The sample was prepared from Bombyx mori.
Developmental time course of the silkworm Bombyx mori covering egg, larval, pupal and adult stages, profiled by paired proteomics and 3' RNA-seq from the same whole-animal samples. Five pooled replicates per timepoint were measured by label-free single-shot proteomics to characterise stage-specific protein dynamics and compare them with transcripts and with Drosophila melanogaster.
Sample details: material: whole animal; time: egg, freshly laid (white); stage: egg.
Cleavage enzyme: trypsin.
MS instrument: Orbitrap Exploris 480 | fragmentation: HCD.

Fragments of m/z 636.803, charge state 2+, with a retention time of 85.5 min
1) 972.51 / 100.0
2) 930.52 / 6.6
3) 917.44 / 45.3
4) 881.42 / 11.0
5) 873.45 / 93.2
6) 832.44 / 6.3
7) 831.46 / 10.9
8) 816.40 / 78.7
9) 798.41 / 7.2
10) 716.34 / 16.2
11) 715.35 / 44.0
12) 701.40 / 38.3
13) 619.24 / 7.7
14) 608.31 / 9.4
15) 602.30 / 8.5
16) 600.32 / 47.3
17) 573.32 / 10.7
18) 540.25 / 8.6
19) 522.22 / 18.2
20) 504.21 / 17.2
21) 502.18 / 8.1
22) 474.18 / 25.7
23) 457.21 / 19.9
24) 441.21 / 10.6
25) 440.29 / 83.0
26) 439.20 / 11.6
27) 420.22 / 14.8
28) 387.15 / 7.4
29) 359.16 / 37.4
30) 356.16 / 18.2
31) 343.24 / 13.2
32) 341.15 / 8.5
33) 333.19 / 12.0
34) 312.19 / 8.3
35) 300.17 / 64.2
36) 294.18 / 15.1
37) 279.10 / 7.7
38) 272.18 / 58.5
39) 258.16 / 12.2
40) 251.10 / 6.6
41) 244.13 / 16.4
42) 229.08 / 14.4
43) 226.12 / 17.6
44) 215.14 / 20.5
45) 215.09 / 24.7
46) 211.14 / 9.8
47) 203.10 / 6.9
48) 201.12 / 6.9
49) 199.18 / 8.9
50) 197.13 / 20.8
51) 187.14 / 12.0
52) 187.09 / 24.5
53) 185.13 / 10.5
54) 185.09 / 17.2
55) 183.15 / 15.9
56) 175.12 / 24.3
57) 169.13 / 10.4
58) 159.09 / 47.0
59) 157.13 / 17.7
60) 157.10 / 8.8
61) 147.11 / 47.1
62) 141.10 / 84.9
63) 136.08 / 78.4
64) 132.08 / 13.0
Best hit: C[Pyro-carbamidomethyl]VLTTDC[Carbamidomethyl]PPVK - favoured
Measured neutral mass: 1271.591 Da
Fragment ions: [(440.29, "y4"), (816.40, "y7"), (600.32, "y5"), (147.11, "y1"), (917.44, "y8"), (715.35, "y6"), (215.09, "a2"), (457.21, "b4"), (356.16, "b3"), (294.18, "internal PPV"), (343.24, "y3"), (439.20, "b4-H2O"), (540.25, "b5-H2O")]